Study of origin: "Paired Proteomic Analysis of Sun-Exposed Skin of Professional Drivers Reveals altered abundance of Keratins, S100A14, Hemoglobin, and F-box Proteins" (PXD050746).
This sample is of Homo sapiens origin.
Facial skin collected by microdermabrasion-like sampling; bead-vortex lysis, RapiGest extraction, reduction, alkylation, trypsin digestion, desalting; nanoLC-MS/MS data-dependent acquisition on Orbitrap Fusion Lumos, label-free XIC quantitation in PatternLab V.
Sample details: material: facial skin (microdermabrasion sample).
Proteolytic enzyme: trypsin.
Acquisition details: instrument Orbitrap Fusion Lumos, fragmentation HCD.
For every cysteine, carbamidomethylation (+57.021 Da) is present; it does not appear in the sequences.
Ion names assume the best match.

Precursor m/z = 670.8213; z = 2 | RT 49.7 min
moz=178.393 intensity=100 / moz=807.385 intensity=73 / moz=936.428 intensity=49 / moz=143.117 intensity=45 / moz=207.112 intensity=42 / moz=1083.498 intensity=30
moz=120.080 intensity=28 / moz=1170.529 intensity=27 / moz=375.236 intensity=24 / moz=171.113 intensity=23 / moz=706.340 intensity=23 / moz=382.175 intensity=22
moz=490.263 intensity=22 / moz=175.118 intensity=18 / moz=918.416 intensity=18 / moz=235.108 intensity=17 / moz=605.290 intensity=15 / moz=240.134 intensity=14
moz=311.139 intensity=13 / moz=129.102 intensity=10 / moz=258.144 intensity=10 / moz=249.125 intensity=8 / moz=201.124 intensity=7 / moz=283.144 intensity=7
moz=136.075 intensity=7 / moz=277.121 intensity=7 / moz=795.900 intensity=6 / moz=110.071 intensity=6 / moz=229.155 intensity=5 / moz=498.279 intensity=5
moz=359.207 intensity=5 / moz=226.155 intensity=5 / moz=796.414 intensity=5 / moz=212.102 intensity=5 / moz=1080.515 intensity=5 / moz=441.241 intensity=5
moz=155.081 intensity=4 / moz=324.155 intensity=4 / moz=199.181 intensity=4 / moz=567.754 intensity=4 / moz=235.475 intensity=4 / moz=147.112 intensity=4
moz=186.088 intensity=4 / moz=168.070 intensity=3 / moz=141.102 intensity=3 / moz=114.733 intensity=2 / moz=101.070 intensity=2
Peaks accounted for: immonium F 120.080; a2 143.117; b2 171.113; y1 175.118; internal LS 201.124; internal SF-CO 207.112; internal SF 235.108; b3-H2O 240.134; internal FE-CO 249.125; b3 258.144; internal FE 277.121; y3 375.236; y4 490.263; y5 605.290; y6 706.340; y7 807.385; y8-H2O 918.416; y8 936.428; y9 1083.498; y10 1170.529
Top hit: GLSFETTDDSLR 0.99
Modifications: none; Calculated mass: 1339.6256 Da; Precursor error: +1.8 ppm; Matched intensity: 67%; Backbone bonds with an ion: 9 of 11; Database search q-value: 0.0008; Protein's organism: Homo sapiens; Measured neutral mass: 1339.628 Da; Termini: one end was not made by the enzyme; Order not fixed by the main ion series: G1-L2, S10-L11